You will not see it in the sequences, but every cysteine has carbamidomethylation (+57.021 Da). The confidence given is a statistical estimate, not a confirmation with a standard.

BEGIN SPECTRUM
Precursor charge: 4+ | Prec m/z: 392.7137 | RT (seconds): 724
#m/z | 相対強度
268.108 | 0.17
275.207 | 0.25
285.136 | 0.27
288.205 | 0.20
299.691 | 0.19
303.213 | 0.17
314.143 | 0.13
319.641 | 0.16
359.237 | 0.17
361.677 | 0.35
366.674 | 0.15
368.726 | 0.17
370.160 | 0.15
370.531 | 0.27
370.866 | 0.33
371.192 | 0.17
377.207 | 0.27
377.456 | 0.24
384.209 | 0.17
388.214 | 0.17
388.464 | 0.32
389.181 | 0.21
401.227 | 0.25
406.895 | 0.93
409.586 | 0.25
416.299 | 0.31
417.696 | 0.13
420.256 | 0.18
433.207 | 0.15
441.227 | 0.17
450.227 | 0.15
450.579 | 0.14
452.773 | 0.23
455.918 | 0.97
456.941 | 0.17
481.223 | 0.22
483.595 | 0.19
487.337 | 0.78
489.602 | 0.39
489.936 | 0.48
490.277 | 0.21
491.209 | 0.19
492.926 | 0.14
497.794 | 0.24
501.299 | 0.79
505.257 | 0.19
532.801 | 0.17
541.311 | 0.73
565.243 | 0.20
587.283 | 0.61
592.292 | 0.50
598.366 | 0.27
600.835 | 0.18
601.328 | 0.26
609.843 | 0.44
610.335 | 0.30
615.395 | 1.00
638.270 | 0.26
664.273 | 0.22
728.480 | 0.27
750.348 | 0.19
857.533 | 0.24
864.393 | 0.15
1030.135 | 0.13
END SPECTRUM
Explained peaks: y(2) +RK 303.213, y(3) +L 416.299, y(4) +A 487.337, y(5) +Q 615.395, y(6) +I 728.480, y(8)²⁺ +HE 497.794, y(9)²⁺ +S 541.311, y(10)²⁺ +H 609.843, y(10)³⁺ 406.895, y(11)³⁺ +F 455.918, y(12)³⁺ +T 489.602, y(5)-NH3 598.366, y(5)-NH3²⁺ 299.691, y(7)-H2O²⁺ 420.256, y(9)-NH3²⁺ 532.801, y(10)-H2O²⁺ 600.835, y(10)-NH3²⁺ 601.328, prec-H2O⁴⁺ 388.214, int FH 285.136, int EIQ 371.192, y(12)³⁺ 13C 489.936
Possible peptides: {"TTFHSHEIQALRK": "99%"}
PTMs: none | Molecular formula: C69H110N22O20 | Theoretical neutral mass: 1566.8267 Da | Mass error: -0.6 ppm | Share of listed intensity explained: 46% | Cleavages seen: 10 of 12 | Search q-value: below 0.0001 | Source protein: Phosphomannomutase/phosphoglucomutase (algC, Q1CYA1) | Protein positions: 116-128 | Taxon: Myxococcus xanthus | Residues the ladder does not order: H6-E7, R12-K13

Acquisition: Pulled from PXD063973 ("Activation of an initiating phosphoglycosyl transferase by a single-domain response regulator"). Taxon: Myxococcus xanthus DK 1622. Recorded for this sample: strain: DK1622 background; material: cells. Protein digestion was performed with trypsin. Which instrument and fragmentation? Orbitrap Exploris 480 and HCD.